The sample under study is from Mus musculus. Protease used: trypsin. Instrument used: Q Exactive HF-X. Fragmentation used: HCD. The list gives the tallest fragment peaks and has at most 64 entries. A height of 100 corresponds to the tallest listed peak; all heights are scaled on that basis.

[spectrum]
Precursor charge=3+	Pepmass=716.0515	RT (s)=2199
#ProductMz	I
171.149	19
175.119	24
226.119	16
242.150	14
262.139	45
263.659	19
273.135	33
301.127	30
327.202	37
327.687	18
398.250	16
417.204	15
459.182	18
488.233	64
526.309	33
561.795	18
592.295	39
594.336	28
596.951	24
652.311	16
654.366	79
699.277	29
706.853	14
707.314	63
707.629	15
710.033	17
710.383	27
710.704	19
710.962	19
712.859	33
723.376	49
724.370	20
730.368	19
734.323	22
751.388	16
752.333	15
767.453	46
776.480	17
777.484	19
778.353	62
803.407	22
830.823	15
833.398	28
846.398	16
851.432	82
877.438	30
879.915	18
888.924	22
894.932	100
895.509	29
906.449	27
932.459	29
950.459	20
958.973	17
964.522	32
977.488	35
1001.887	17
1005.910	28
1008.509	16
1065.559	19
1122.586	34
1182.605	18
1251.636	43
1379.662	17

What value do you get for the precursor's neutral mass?
2145.133 Da, from (m/z − 1.00728) × 3.

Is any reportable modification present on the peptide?
No, there is none to report.

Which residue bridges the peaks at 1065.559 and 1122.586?
Taking the difference yields 57.027, in agreement with glycine (G), residue mass 57.021.

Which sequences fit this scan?
1. RQLQQLQEGTLQEYQKR | 0.99

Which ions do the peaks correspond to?
851.43 y6, 654.37 b5, 723.38 y5, 767.45 b6, 1251.64 y10, 1122.59 y9, 526.31 b4, 964.52 y7, 895.51 b7, 594.34 y4, 710.38 p-NH3^3, 175.12 y1, 1065.56 y8, 263.66 b4^2, 1182.61 b10, 561.80 y9^2, 327.69 b5^2, 398.25 b3

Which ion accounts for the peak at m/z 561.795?
Peak m/z 561.795 -> y9^2: the last 9 residues (GTLQEYQKR), charge 2+.

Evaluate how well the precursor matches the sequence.
The calculated m/z equals 716.0503; accordingly, the error equals +1.7 ppm.

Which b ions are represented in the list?
b3, b4, b5, b6, b7 and b10.